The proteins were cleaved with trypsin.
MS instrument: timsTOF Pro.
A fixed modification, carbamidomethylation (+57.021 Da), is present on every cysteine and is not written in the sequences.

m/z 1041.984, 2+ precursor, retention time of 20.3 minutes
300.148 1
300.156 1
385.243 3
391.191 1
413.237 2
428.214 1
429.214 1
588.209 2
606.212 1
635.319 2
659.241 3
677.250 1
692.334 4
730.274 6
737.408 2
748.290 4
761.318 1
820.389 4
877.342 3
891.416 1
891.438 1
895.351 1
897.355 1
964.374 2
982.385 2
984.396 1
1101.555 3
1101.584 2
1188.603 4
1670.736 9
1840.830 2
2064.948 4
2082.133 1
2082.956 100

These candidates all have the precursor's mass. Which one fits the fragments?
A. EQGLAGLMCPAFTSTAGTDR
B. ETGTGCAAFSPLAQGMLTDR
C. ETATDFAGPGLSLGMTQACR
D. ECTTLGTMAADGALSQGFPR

B fits best. The counts of b and y ions that match are 2 for A, 12 for B, 1 for C and 0 for D.

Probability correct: 99%
Matched peaks: 391.191 [y3], 588.209 [b6-H2O], 606.212 [b6], 635.319 [y5], 659.241 [b7-H2O], 677.250 [b7], 692.334 [y6], 730.274 [b8-H2O], 748.290 [b8], 820.389 [y7], 877.342 [b9-H2O], 891.438 [y8], 895.351 [b9], 964.374 [b10-H2O], 982.385 [b10], 1101.584 [y10], 1188.603 [y11], 2082.956 [parent]